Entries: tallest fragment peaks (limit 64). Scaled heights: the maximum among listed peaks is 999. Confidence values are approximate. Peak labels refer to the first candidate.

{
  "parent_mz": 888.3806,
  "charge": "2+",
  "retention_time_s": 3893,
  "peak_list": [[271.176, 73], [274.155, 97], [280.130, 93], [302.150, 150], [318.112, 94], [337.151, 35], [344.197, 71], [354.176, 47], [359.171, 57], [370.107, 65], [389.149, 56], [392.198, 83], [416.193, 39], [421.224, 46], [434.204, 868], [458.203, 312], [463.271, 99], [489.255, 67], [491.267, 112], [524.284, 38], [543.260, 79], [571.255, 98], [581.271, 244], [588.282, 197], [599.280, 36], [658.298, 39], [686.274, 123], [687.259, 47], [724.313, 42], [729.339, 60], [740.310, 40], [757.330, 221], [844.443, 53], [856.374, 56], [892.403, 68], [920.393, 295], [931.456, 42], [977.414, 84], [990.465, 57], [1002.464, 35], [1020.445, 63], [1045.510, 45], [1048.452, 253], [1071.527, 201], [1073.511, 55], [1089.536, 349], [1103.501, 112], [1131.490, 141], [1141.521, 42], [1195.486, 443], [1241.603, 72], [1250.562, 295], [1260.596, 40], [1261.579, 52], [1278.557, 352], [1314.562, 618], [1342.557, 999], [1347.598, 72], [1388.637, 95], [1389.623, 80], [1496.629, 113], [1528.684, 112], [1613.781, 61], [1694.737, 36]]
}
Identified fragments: [(280.130, "y3"), (302.150, "int(FPG)"), (337.151, "y4"), (359.171, "int(PGFG)"), (434.204, "y5"), (458.203, "b4"), (581.271, "y6"), (729.339, "a7"), (740.310, "b7-NH3"), (757.330, "b7"), (856.374, "y9"), (892.403, "a8"), (920.393, "b8"), (977.414, "b9"), (1048.452, "b10"), (1131.490, "b11-CH4SO"), (1195.486, "b11"), (1278.557, "b12-CH4SO"), (1314.562, "a12"), (1342.557, "b12"), (1496.629, "b14")]
Putative IDs:
1) GREDPMAYGAM(+15.99)FPGFGG, confident
Calculated mass: 1774.7443 Da
Error: +1.3 ppm
Cleavages seen: 9 of 16
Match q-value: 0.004
Protein match: Ameloblastin (AMBN, Q9NP70)
Location: 268-284
Protein's organism: Homo sapiens

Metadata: The sample is from Homo sapiens. Experimental condition: material: tooth enamel (archaeological remains). These are peptides measured without any protease digest. The instrument used was Q Exactive.